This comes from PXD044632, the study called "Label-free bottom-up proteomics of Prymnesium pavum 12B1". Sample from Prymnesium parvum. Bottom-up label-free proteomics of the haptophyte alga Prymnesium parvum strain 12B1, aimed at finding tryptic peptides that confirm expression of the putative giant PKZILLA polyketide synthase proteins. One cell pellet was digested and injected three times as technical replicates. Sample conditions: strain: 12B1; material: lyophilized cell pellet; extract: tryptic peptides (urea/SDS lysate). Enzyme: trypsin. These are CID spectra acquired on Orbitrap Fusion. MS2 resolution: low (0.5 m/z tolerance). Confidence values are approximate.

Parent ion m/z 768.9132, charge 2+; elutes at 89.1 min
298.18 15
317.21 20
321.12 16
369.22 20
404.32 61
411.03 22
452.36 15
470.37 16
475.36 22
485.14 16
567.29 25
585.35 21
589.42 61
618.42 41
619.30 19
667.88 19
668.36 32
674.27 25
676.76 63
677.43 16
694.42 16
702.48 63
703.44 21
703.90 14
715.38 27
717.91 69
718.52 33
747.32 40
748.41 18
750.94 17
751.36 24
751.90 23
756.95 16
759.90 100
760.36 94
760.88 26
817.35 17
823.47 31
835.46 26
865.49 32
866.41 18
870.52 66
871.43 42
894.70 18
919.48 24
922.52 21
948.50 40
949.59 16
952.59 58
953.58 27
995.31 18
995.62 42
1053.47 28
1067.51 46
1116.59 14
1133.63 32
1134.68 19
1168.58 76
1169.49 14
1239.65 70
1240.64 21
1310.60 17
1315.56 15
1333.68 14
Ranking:
  ALLATDSYINASLGK [99%]
Modifications: none; Chemical formula: C68H113N17O23; Calculated monoisotopic mass: 1535.8195 Da; Error: -5.0 ppm; Source protein: AAA+ ATPase domain-containing protein (AB1Y20_001654, A0AB34KE80); Protein's organism: Prymnesium parvum; Order not shown by the fragments: A1-L2, G14-K15
Interpreted peaks: b3 298.18, y3 317.21, b4 369.22, y4 404.32, b5-H2O 452.36, b5 470.37, y5 475.36, b6-H2O 567.29, b6 585.35, y6 589.42, y13(2+) 676.76, y7 702.48, y7 iso1 703.44, p-H2O(2+) 759.90, b8-H2O 817.35, b8 835.46, y8 865.49, y8 iso1 866.41, b9 948.50, b9 iso1 949.59, y9 952.59, y9 iso1 953.58, y10 1067.51, b11-NH3 1116.59, b11 1133.63, b11 iso1 1134.68, y11 1168.58, y11 iso1 1169.49, y12 1239.65, y12 iso1 1240.64, b13 1333.68